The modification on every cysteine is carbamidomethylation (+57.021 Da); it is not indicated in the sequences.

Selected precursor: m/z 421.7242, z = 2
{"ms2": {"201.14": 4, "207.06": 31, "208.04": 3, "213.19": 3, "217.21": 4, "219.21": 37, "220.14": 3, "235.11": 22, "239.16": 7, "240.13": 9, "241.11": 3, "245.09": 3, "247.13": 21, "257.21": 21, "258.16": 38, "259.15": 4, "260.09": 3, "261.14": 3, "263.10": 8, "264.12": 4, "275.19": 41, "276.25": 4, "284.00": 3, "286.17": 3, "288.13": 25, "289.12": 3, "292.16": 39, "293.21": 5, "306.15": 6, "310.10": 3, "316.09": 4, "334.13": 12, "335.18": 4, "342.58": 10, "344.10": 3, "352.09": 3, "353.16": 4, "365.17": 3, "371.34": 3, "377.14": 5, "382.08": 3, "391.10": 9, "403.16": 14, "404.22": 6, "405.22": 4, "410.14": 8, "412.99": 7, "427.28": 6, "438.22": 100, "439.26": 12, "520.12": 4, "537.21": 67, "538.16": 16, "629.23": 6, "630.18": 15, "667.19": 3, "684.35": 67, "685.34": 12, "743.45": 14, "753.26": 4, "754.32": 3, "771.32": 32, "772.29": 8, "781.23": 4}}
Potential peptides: {"ASFVYQK": "99%"}
Modifications: none | Chemical formula: C40H59N9O11 | Error: +0.5 ppm | Explained intensity: 55% | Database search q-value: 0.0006 | Organism: Bacillus subtilis | Neutral mass: 841.434 Da | Order taken from the database: Q6-K7
Peak assignments:
y3+ 438.22
y5+ 684.35
y4+ 537.21
y2+ 275.19
y2-NH3+ 258.16
y6+ 771.32
b3-H2O+ 288.13
y2-H2O+ 257.21
y4+ 13C 538.16
y5+ 13C 685.34
y3+ 13C 439.26
y5++ 342.58
y6+ 13C 772.29
b3+ 306.15
b4+ 405.22

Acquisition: Species of origin: Bacillus subtilis subsp. subtilis NCIB 3610 = ATCC 6051 = DSM 10. Proteins were digested with trypsin. Fragment ions were generated by HCD. The fragment scans are low resolution (about ±0.5 m/z).